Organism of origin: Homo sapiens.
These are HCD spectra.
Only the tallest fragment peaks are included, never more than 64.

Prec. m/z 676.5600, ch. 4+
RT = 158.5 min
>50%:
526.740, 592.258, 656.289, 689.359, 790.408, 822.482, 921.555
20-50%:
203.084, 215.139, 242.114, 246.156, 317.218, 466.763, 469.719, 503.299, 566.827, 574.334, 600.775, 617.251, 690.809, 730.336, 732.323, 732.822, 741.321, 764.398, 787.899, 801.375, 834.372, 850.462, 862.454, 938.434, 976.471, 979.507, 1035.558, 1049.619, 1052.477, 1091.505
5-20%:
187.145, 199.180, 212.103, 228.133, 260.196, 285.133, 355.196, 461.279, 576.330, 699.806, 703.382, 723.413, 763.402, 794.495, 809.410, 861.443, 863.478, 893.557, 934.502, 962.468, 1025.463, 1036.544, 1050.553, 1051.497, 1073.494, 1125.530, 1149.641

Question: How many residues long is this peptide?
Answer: Peptide length = 24 residues.

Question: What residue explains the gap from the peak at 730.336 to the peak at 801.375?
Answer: The spacing comes out at 71.039. That corresponds to alanine (A), residue mass 71.037.

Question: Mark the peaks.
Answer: 260.196 = y2, 317.218 = y3, 503.299 = y4, 574.334 = y5, 689.359 = y6, 790.408 = y7, 861.443 = y8, 976.471 = y9, 1091.505 = y10, 617.251 = b5, 730.336 = b6, 801.375 = b7, 938.434 = b8, 469.719 = b8^2, 1052.477 = b9, 526.740 = b9^2, 592.258 = b10^2, 656.289 = b11^2, 699.806 = b12^2, 1073.494 = y10-H2O, 741.321 = b13-H2O^2, 187.145 = TL-CO internal, 215.139 = TL internal

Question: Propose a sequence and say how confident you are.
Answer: SDREEIAHNMQSTLDDATDAWGIK
Certainty: almost certain

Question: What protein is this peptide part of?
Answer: Stomatin (STOM, P27105), residues 165 to 188.